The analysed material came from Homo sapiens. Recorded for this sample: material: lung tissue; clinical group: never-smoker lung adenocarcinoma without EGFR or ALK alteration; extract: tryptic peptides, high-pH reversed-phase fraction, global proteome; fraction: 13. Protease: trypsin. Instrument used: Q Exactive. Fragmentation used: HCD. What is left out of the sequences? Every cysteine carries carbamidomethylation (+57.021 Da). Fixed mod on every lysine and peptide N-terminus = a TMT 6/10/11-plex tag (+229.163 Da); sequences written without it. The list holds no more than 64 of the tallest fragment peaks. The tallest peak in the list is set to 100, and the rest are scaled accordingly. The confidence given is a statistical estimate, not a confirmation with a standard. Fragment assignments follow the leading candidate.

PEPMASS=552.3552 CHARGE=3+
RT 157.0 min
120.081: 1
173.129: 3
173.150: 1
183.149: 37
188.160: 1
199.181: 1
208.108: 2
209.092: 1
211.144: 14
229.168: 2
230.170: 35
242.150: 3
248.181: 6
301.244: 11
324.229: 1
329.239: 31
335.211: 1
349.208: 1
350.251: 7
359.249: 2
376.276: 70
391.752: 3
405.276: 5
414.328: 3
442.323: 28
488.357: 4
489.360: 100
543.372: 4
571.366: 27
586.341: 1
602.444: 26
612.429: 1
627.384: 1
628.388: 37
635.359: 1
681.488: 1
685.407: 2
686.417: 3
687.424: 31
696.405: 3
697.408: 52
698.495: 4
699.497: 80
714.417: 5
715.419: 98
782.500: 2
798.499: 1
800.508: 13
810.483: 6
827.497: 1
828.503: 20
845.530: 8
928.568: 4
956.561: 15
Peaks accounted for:
y1 +K: 376.276
y2 +I: 489.360
y3 +I: 602.444
y4 +P: 699.497
y4 2+: 350.251
b1 +V: 329.239
b2 +I: 442.323
b3 +E: 571.366
b4 +G: 628.388
b5 +S: 715.419
b6 +L: 828.503
b7 +Q: 956.561
y1-NH3: 359.249
y4-H2O: 681.488
b5-H2O: 697.408
a1: 301.244
a2: 414.328
a3: 543.372
a5: 687.424
a6: 800.508
a7: 928.568
int(PI-CO): 183.149
int(PI): 211.144
int(LQ): 242.150
int(PII): 324.229
tag ion: 230.170
Match: VIEGSLQPIIK
Reliability: 0.99
Theoretical neutral mass: 1654.0435 Da
Error: +0.2 ppm
Bond coverage: 10 of 10
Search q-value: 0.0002
Species: Homo sapiens
Measured neutral mass: 1654.044 Da